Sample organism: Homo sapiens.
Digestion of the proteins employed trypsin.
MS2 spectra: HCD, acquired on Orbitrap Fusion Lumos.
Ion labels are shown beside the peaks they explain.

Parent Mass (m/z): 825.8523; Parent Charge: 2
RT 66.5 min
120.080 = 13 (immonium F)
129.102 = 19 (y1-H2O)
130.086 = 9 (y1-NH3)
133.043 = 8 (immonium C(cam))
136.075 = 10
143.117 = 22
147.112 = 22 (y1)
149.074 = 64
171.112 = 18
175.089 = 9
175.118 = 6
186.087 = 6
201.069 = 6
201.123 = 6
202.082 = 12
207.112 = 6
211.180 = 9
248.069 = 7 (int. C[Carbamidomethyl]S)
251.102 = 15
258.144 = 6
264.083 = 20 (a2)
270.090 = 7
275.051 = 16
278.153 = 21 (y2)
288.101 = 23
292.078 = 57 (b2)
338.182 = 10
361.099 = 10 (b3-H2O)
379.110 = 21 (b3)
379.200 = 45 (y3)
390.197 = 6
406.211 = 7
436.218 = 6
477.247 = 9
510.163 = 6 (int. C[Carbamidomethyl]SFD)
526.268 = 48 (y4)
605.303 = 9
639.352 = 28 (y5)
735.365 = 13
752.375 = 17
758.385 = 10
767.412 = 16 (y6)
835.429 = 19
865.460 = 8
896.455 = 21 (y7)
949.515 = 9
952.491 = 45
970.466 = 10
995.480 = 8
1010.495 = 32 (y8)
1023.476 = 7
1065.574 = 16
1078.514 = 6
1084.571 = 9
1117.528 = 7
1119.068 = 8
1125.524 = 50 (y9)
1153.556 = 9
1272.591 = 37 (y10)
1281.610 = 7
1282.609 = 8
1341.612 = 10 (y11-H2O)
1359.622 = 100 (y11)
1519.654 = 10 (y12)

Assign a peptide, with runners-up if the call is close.
- MC[Carbamidomethyl]SFDNEQLFTMK 99%

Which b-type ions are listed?
b2 and b3.